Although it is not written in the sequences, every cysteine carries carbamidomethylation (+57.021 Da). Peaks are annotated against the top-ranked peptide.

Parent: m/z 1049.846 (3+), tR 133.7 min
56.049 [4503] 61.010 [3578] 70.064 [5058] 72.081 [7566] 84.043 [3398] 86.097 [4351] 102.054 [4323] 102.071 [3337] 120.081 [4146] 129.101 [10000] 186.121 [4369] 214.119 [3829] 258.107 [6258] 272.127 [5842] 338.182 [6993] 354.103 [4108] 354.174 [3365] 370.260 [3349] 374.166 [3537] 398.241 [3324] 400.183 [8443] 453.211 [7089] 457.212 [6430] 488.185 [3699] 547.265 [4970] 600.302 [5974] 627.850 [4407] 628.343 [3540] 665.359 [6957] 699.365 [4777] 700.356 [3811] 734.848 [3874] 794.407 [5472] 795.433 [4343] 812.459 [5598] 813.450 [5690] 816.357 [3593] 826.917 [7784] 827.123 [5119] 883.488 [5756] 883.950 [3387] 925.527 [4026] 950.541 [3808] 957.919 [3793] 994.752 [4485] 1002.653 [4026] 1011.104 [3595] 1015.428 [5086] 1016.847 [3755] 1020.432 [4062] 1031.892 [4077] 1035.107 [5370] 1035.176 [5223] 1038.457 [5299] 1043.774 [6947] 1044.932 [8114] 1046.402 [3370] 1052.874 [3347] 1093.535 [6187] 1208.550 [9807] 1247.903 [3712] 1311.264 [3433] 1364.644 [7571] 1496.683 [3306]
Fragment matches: y10+ = 1208.550, int AAQE = 400.183, y12+ = 1364.644, immonium V = 72.081, y3+ = 453.211, y2+ = 338.182, y5+ = 665.359, int AAD = 258.107, y9+ = 1093.535, b7+ = 600.302, b9+ = 812.459, y6+ = 794.407, immonium P = 70.064, y9++ = 547.265, b8+ = 699.365, immonium L/I = 86.097, immonium E = 102.054, b10+ = 925.527, int AAA = 214.119, immonium E-H2O = 84.043
Sequence: LSDGAGVVLLAADAAAQEMGVDPMAELVDYR (prob. 90%)
PTMs: none; Monoisotopic mass: 3146.5264 Da; Cleavages seen: 11 of 30; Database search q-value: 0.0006; Taxon: Haloferax mediterranei

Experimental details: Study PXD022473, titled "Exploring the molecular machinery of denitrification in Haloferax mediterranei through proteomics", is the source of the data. Source organism: Haloferax mediterranei ATCC 33500. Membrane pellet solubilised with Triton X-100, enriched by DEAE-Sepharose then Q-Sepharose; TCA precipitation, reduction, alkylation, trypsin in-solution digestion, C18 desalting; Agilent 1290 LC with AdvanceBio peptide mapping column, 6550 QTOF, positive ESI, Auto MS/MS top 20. The protease used was trypsin. Dissociation method: CID.